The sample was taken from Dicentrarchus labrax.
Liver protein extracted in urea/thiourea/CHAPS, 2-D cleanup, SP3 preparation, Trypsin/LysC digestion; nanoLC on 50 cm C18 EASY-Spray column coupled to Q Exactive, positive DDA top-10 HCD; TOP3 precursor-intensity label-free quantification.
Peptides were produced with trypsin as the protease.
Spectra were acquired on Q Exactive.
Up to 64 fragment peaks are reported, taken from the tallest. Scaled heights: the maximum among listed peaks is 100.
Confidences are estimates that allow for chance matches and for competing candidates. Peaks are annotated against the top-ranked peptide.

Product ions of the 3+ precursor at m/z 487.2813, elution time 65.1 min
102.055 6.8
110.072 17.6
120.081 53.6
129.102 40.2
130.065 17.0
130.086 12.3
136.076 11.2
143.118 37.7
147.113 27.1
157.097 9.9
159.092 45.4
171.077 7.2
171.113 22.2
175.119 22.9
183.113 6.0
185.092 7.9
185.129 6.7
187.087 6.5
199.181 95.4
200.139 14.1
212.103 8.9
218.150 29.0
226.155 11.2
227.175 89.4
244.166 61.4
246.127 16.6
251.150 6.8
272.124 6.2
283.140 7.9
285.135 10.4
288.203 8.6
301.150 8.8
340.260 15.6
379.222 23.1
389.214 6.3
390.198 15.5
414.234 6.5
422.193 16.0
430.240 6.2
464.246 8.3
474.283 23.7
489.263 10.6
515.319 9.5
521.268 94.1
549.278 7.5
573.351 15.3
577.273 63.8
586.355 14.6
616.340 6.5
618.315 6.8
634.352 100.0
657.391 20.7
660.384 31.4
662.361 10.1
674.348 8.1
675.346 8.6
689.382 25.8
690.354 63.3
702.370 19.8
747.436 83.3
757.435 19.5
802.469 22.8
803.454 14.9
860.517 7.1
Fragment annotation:
102.06  imm E
129.10  y1-H2O
130.09  y1-NH3
136.08  imm Y
147.11  y1
226.16  y2-H2O
244.17  y2
515.32  y5
549.28  a4
577.27  b4
586.36  y6
657.39  y7
662.36  a5
690.35  b5
Ranked matches: {"QRYEILAASAIPK": "99%"}
Monoisotopic mass: 1458.8195 Da
Error: +1.8 ppm
Intensity explained: 24%
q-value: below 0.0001
Observed mass: 1458.822 Da
Residues whose order the peaks leave open: Q1-E4, S9-I11